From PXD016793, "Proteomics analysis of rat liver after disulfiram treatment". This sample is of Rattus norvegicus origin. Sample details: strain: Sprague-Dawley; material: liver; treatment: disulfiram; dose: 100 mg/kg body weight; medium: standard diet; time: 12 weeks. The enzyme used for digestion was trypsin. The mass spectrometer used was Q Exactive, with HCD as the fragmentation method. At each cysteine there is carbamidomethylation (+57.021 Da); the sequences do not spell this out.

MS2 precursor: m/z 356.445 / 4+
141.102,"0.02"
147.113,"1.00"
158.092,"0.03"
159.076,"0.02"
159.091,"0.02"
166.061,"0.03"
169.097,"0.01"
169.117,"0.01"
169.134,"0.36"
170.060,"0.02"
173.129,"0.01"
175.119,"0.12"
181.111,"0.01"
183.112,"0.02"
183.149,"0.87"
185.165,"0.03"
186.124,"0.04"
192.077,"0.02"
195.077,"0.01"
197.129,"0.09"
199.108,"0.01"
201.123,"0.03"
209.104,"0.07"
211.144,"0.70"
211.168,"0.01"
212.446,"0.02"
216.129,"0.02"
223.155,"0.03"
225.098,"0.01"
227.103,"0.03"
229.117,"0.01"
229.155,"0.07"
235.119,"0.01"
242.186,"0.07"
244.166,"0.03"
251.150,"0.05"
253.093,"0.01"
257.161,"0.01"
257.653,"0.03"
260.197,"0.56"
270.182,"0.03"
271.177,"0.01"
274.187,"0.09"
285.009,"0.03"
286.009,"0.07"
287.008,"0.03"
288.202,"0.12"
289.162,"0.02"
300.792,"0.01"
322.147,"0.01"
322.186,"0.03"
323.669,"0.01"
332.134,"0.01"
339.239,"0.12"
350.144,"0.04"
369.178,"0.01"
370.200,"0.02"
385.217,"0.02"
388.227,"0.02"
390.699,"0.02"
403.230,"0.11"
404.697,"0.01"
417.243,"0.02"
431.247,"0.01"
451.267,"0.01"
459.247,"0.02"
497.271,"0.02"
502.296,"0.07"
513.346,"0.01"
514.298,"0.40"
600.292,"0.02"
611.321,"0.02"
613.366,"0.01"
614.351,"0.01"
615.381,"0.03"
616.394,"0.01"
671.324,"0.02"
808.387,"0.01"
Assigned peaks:
175.119	y(1)
274.187	y(2)
403.230	y(3)
502.296	y(4)
615.381	y(5)
209.104	b(2)
322.186	b(3)
459.247	b(4)
671.324	b(6)
808.387	b(7)
404.697	b(7)^2
158.092	y(1)-17
257.161	y(2)-17
385.217	y(3)-18
181.111	a(2)
Peptide matches:
1. AHLHPDHLVEVR	90%
Modifications: none
Calculated mass: 1421.7528 Da
Bonds covered: 9 of 11
Protein match: Oxysterol-binding protein (Osbpl11, A6IRL8)
Protein positions: 221-232
Taxon: Rattus norvegicus
Order taken from the database: A1-H2, P5-D6